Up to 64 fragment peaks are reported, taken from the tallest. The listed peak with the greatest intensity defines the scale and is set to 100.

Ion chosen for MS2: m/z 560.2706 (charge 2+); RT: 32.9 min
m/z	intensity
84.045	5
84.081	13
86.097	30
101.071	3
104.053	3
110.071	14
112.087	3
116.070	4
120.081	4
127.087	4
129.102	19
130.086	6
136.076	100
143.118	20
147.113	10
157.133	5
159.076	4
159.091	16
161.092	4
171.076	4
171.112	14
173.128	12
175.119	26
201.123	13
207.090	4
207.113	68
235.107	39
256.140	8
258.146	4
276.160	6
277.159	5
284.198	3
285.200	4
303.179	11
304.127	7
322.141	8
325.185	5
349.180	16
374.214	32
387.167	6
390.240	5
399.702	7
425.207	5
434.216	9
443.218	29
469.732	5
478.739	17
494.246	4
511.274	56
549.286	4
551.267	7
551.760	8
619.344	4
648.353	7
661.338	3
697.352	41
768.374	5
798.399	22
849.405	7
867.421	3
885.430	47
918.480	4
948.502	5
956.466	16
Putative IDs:
1. YASTWHAQR 99%
Molecular formula: C50H70N16O14 | Measured neutral mass: 1118.527 Da | Cleavage: one end was not made by the enzyme | Order not fixed by the main ion series: none
Labelled peaks:
m/z 175.119: y1
m/z 303.179: y2
m/z 374.214: y3
m/z 511.274: y4
m/z 256.140: y4++
m/z 697.352: y5
m/z 349.180: y5++
m/z 798.399: y6
m/z 399.702: y6++
m/z 885.430: y7
m/z 443.218: y7++
m/z 956.466: y8
m/z 478.739: y8++
m/z 235.107: b2
m/z 322.141: b3
m/z 494.246: y4-NH3
m/z 867.421: y7-H2O
m/z 434.216: y7-H2O++
m/z 469.732: y8-H2O++
m/z 304.127: b3-H2O
m/z 207.113: a2
m/z 551.267: prec-H2O++
m/z 551.760: prec-NH3++
m/z 159.076: int(AS)
m/z 84.045: Imm-Q-NH3
m/z 101.071: Imm-Q
m/z 110.071: Imm-H
m/z 112.087: Imm-R-NH3
m/z 136.076: Imm-Y
m/z 159.091: Imm-W

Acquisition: Origin (species): Maribacter sp. MAR_2009_72. The study asks how particle-associated Maribacter strains degrade laminarin without a canonical polysaccharide utilization locus. Maribacter sp. MAR_2009_72 was grown on limiting casamino acids alone or with added laminarin, glucose or galactose, in triplicate cultures, and whole-cell proteomes were compared. The peptides result from digestion with trypsin. These are HCD spectra acquired on Q Exactive HF.